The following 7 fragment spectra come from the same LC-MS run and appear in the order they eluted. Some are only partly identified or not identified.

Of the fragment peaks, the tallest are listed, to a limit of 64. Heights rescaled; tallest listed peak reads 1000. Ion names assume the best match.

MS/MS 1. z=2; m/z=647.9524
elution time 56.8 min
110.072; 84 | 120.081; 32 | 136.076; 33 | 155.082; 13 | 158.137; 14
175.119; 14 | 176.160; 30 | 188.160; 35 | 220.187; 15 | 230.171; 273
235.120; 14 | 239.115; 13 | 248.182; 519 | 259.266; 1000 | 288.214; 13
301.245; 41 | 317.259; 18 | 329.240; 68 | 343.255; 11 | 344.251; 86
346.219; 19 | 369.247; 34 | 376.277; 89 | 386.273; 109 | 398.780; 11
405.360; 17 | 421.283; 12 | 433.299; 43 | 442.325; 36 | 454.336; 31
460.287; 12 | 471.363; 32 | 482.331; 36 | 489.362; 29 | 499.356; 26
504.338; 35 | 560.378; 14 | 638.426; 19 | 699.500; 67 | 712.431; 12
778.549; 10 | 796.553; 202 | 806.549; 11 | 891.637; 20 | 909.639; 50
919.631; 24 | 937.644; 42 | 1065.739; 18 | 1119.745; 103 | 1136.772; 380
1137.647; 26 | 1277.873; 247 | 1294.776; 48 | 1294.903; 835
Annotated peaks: 230.171 (cleaved tag), 376.277 (y1), 386.273 (b1), 398.780 (y5 2+), 471.363 (a2), 482.331 (b2-NH3), 489.362 (y2), 499.356 (b2), 699.500 (y4), 778.549 (a5), 796.553 (y5), 806.549 (b5), 891.637 (a6), 909.639 (y6), 919.631 (b6), 1294.903 (precursor)
First choice: [TMT6plex]-RLPPLLK[TMT6plex] (confidence 75%); alternatively [TMT6plex]-RLPPIIK[TMT6plex] (confidence 15%)

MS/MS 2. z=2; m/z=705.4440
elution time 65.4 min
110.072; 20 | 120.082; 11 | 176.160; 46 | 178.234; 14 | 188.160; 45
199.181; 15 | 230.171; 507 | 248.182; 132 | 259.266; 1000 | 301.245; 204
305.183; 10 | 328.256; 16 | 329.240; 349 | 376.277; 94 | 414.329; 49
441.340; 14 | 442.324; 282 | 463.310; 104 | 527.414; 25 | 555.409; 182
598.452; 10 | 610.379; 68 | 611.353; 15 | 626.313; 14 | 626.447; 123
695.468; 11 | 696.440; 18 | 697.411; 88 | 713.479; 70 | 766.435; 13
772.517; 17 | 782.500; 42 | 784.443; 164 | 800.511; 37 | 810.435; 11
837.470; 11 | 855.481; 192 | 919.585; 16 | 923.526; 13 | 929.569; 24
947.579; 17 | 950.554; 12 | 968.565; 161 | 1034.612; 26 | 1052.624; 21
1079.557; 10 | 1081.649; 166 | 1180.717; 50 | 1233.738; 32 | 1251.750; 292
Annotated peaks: 120.082 (imm(F)), 230.171 (cleaved tag), 301.245 (a1), 329.240 (b1), 376.277 (y1), 414.329 (a2), 442.324 (b2), 463.310 (y2), 527.414 (a3), 555.409 (b3), 598.452 (a4), 610.379 (y3), 626.447 (b4), 695.468 (b5-H2O), 696.440 (precursor-H2O 2+), 697.411 (y4), 713.479 (b5), 766.435 (y5-H2O), 772.517 (a6), 782.500 (b6-H2O), 784.443 (y5), 800.511 (b6), 837.470 (y6-H2O), 855.481 (y6), 919.585 (a7), 929.569 (b7-H2O), 947.579 (b7), 950.554 (y7-H2O), 968.565 (y7), 1034.612 (b8), 1081.649 (y8)
First choice: [TMT6plex]-VILASSFSK[TMT6plex] (confidence 99%)
Molecular formula: C60[13C]8H114N12[15N]2O17; Explained intensity: 64%; From protein: Putative aspartate aminotransferase YhdR (yhdR, O07587); Residues: 235-243; Taxon: Bacillus subtilis; Order not shown by the fragments: none

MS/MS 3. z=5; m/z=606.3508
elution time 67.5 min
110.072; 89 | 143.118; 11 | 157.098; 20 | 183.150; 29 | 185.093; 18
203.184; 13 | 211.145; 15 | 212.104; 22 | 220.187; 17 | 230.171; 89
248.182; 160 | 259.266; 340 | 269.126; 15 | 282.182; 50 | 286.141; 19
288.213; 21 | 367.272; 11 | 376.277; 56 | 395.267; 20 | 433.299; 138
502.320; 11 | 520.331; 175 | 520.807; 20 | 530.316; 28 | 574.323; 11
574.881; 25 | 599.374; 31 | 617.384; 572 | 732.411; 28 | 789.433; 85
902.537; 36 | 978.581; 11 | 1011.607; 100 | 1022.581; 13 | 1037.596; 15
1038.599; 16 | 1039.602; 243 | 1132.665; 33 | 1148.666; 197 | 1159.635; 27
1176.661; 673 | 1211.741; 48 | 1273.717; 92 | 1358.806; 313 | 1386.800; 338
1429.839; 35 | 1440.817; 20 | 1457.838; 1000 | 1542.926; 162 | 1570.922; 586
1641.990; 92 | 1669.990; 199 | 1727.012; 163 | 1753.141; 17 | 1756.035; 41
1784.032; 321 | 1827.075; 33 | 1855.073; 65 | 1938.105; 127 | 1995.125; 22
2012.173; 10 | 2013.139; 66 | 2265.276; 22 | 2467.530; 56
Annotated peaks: 110.072 (imm(H)), 157.098 (VG internal), 183.150 (PI-CO internal), 185.093 (PS internal), 211.145 (PI internal), 230.171 (cleaved tag), 282.182 (PIA internal), 286.141 (IGD internal), 376.277 (y1), 395.267 (PIAL internal), 433.299 (y2), 502.320 (y3-H2O), 520.331 (y3), 599.374 (y4-H2O), 617.384 (y4), 732.411 (y5), 789.433 (y6), 902.537 (b6), 1011.607 (a7), 1022.581 (b7-NH3), 1039.602 (b7), 1148.666 (b21 2+), 1159.635 (b8-NH3), 1176.661 (b8), 1273.717 (b9), 1358.806 (a10), 1386.800 (b10), 1429.839 (a11), 1440.817 (b11-NH3), 1457.838 (b11), 1542.926 (a12), 1570.922 (b12), 1641.990 (a13), 1669.990 (b13), 1727.012 (b14), 1756.035 (a15), 1784.032 (b15), 1827.075 (a16), 1855.073 (b16), 1938.105 (b17-H2O), 1995.125 (b18-H2O), 2013.139 (b18)
First choice: [TMT6plex]-RFQLAGHHPIALVGGATGLIGDPSGK[TMT6plex] (confidence 99%)
Molecular formula: C131[13C]8H225N37[15N]2O36; Explained intensity: 87%; From protein: Tyrosine--tRNA ligase 1 (tyrS1, P22326); Residues: 58-83; Taxon: Bacillus subtilis; Order not shown by the fragments: R1-G6, T17-G18

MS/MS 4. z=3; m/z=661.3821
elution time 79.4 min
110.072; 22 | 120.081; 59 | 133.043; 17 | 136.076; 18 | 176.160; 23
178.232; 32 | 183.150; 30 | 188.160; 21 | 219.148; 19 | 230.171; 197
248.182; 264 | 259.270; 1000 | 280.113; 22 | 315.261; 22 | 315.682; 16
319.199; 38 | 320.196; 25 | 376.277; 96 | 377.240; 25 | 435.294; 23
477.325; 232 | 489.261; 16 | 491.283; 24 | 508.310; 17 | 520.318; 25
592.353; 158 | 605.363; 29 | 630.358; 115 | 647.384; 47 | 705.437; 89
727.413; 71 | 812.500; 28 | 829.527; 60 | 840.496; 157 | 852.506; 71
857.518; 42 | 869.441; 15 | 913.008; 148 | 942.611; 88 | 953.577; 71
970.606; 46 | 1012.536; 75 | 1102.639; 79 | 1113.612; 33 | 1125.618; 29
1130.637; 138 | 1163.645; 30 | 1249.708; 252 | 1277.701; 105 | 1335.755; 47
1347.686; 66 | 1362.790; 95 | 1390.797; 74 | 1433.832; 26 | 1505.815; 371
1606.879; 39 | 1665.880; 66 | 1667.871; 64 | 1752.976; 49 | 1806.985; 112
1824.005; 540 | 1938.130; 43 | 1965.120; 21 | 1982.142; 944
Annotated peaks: 120.081 (imm(F)), 133.043 (imm(C(cam))), 230.171 (cleaved tag), 315.682 (b3-NH3 2+), 376.277 (y1), 377.240 (b1), 477.325 (y2), 491.283 (b2), 592.353 (y3), 630.358 (b3-NH3), 647.384 (b3), 705.437 (y4), 727.413 (b4-NH3), 829.527 (a5), 840.496 (b5-NH3), 852.506 (y5), 857.518 (b5), 942.611 (a6), 953.577 (b6-NH3), 970.606 (b6), 1012.536 (y6), 1102.639 (a7), 1113.612 (b7-NH3), 1125.618 (y7), 1130.637 (b7), 1249.708 (a8), 1277.701 (b8), 1335.755 (y9), 1362.790 (a9), 1390.797 (b9), 1505.815 (b10), 1606.879 (b11), 1982.142 (precursor)
First choice: [TMT6plex]-FNRPIIC[Carbamidomethyl]FIDTK[TMT6plex] (confidence 99%)
Molecular formula: C86[13C]8H150N20[15N]2O22S; Explained intensity: 58%; From protein: Acetyl-coenzyme A carboxylase carboxyl transferase subunit alpha (accA, O34847); Residues: 149-160; Taxon: Bacillus subtilis; Order not shown by the fragments: P4-I5

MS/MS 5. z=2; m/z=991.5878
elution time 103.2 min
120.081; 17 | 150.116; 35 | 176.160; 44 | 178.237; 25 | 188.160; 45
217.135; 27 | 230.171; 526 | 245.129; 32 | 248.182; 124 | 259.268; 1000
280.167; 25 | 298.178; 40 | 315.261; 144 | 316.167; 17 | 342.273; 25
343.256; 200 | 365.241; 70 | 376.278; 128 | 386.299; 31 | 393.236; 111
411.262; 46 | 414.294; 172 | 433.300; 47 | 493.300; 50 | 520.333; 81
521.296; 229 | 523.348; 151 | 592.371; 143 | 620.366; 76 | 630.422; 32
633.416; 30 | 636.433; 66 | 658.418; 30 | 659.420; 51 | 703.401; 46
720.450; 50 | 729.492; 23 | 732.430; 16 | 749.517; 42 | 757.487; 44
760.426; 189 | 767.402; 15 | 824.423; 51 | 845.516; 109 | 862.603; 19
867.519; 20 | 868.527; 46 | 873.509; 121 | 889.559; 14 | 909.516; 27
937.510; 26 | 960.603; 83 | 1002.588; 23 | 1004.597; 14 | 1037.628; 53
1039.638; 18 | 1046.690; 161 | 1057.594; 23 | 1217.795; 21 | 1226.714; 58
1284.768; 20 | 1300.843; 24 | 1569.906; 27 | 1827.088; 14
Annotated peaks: 120.081 (imm(F)), 230.171 (cleaved tag), 315.261 (a1), 316.167 (APF internal), 343.256 (b1), 376.278 (y1), 386.299 (a2), 414.294 (b2), 433.300 (y2), 520.333 (y3), 630.422 (a4), 633.416 (y4), 658.418 (b4), 720.450 (y5), 729.492 (a5), 757.487 (b5), 867.519 (y6), 1002.588 (b8), 1037.628 (y8)
First choice: [TMT6plex]-IAPFVSTGLFSLSGK[TMT6plex] (confidence 99%)
Molecular formula: C88[13C]8H154N18[15N]2O24; Explained intensity: 32%; From protein: Coproporphyrinogen III oxidase (cgoX, P32397); Residues: 118-132; Taxon: Bacillus subtilis; Order not shown by the fragments: P3-F4, S6-T7
Apparently also in the isolation window: [TMT6plex]-YQVM[Oxidation]GIPSLLIFK[TMT6plex]/2 at m/z 992.09, with 521.296 (b2), 523.348 (y2), 620.366 (b3), 636.433 (y3), 749.517 (y4), 767.402 (b4), 824.423 (b5), 862.603 (y5), 937.510 (b6), 1046.690 (y7)

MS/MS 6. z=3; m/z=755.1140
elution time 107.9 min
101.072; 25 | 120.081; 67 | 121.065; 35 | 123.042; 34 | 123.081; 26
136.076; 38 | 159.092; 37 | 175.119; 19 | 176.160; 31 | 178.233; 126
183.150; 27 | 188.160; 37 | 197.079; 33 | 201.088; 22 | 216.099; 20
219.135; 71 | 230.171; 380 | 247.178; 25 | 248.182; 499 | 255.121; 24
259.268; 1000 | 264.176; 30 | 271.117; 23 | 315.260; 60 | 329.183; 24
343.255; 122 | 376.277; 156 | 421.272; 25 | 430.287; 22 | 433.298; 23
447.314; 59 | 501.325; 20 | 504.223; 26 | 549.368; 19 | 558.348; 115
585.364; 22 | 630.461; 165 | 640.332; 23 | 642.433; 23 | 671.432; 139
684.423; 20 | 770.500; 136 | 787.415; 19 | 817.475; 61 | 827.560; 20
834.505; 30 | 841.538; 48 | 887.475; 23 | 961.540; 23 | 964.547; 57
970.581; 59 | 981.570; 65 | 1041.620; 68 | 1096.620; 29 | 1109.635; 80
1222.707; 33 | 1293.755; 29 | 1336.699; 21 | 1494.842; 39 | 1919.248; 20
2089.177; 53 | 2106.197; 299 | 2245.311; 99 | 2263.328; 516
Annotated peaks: 101.072 (imm(Q)), 120.081 (imm(F)), 230.171 (cleaved tag), 315.260 (a1), 329.183 (SQL internal), 343.255 (b1), 376.277 (y1), 430.287 (b2), 558.348 (b3), 671.432 (b4), 770.500 (b5), 817.475 (y6-NH3), 834.505 (y6), 841.538 (b6), 964.547 (y7-NH3), 970.581 (b7), 981.570 (y7), 1041.620 (b8), 1109.635 (y8), 1222.707 (y9), 1293.755 (y10), 2263.328 (precursor)
First choice: [TMT6plex]-LSQLVAEAIQFGTSGRK[TMT6plex] (confidence 99%)
Molecular formula: C95[13C]8H173N25[15N]2O29; Explained intensity: 42%; From protein: Mini-ribonuclease 3 (mrnC, O31418); Residues: 121-137; Taxon: Bacillus subtilis; Order not shown by the fragments: G12-R16

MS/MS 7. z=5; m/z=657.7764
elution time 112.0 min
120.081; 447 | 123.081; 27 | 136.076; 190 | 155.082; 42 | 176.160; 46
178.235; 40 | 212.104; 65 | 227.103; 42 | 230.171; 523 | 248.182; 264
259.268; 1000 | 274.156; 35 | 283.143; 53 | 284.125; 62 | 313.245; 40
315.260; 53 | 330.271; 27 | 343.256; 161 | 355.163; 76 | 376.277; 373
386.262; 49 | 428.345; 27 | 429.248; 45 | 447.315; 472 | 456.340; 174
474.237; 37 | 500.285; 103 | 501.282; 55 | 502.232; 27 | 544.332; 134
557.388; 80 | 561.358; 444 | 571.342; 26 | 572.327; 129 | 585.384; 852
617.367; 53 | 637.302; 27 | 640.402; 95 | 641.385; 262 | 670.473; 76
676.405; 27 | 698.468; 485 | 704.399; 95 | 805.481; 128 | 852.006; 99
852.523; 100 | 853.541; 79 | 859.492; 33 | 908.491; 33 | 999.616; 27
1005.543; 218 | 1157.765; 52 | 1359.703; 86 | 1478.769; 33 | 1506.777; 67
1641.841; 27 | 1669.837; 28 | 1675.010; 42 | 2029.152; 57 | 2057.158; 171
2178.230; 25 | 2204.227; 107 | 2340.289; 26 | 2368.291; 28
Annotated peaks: 120.081 (imm(F)), 136.076 (imm(Y)), 155.082 (PG internal), 212.104 (PN internal), 227.103 (PE internal), 230.171 (cleaved tag), 283.143 (PNA internal), 284.125 (PEG internal), 315.260 (a1), 343.256 (b1), 355.163 (PEGA internal), 376.277 (y1), 428.345 (a2), 447.315 (y2), 456.340 (b2), 502.232 (PEGAF internal), 544.332 (y3-NH3), 557.388 (a3), 561.358 (y3), 585.384 (b3), 617.367 (C[Carbamidomethyl]VK[TMT6plex] internal), 640.402 (y4-H2O), 641.385 (y4-NH3), 670.473 (a4), 698.468 (b4), 704.399 (SC[Carbamidomethyl]VK[TMT6plex] internal), 805.481 (y5), 852.006 (b11 2+), 999.616 (b7), 2029.152 (a15), 2057.158 (b15), 2204.227 (b16)
First choice: [TMT6plex]-LIEIPGFSC[Carbamidomethyl]VK[TMT6plex]PEGAFYLFPNAK[TMT6plex] (confidence 90%)
Molecular formula: C148[13C]12H245N30[15N]3O38S; Explained intensity: 68%; From protein: Aspartate aminotransferase (aspB, P53001); Residues: 307-329; Taxon: Bacillus subtilis; Order not shown by the fragments: P5-F7, S8-K11, P12-A15, Y17-L18, F19-P20

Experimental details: The sample was taken from Bacillus subtilis PY79. Sample conditions: strain: PY79; material: mature spores; extract: high pH reversed-phase peptide fraction; fraction: 8. The protein sample was treated with trypsin for digestion. The spectra were recorded on Orbitrap Fusion.